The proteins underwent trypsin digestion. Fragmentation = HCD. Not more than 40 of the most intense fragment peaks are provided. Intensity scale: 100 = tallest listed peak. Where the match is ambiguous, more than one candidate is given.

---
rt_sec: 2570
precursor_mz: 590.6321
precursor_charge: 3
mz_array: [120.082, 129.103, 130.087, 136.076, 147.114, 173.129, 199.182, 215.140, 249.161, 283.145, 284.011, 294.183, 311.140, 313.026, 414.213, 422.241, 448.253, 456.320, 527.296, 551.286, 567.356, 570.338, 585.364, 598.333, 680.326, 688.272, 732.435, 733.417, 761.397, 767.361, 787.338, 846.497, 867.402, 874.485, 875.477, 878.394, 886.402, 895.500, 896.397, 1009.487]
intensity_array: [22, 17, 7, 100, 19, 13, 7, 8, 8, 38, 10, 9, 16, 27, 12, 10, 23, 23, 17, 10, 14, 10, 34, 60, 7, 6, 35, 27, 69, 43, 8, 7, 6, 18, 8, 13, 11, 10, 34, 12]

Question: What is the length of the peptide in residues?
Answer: 14 residues in total.

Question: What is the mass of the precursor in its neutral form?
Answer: The m/z less the proton mass (1.00728), all multiplied by 3, is 1768.874 Da.

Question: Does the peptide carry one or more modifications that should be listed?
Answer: No modification to report.

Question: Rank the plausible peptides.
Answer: REQLAYLESEEFQK - 0.98

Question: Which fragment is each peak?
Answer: 120.082 is imm. F; 129.103 is y1-H2O; 130.087 is y1-NH3; 136.076 is imm. Y; 147.114 is y1; 414.213 is b3; 422.241 is y3; 527.296 is b4; 551.286 is y4; 570.338 is a5; 598.333 is b5; 680.326 is y5; 761.397 is b6; 767.361 is y6; 874.485 is b7; 878.394 is y7-H2O; 896.397 is y7; 1009.487 is y8

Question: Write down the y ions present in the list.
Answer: y1, y3, y4, y5, y6, y7 and y8.

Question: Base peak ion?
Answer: For m/z 136.076, the assignment is imm. Y: the immonium ion of tyrosine.